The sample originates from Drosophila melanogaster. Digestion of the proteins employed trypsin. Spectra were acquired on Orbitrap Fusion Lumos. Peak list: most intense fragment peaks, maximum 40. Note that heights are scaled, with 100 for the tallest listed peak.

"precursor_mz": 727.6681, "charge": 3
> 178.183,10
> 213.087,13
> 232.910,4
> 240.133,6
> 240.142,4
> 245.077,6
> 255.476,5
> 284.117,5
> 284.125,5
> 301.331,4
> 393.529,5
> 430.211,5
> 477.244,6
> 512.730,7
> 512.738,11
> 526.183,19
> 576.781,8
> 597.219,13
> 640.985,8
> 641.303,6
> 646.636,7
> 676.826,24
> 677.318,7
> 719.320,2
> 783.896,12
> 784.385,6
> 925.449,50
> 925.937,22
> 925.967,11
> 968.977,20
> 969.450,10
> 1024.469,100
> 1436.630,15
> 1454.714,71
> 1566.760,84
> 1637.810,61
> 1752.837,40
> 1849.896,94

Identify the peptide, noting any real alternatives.
EDSPDALTAEKPGYETGSSAR
Conf.: confident, 99%

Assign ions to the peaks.
int. PD at 213.087 | b2 at 245.077 | int. PDA at 284.125 | y5 at 477.244 | y10^2+ at 512.738 | b5-H2O at 526.183 | y11^2+ at 576.781 | b6-H2O at 597.219 | y12^2+ at 641.303 | y13^2+ at 676.826 | y15^2+ at 783.896 | y18^2+ at 925.449 | y19^2+ at 968.977 | y10 at 1024.469 | y15 at 1566.760 | y16 at 1637.810 | y17 at 1752.837 | y18 at 1849.896

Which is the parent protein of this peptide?
Anamorsin homolog (CIAPIN1, Q9V3Y2), residues 106 to 126.

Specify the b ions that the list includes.
b2.

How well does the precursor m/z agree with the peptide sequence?
The expected m/z is 727.6696, making the error -2.0 ppm.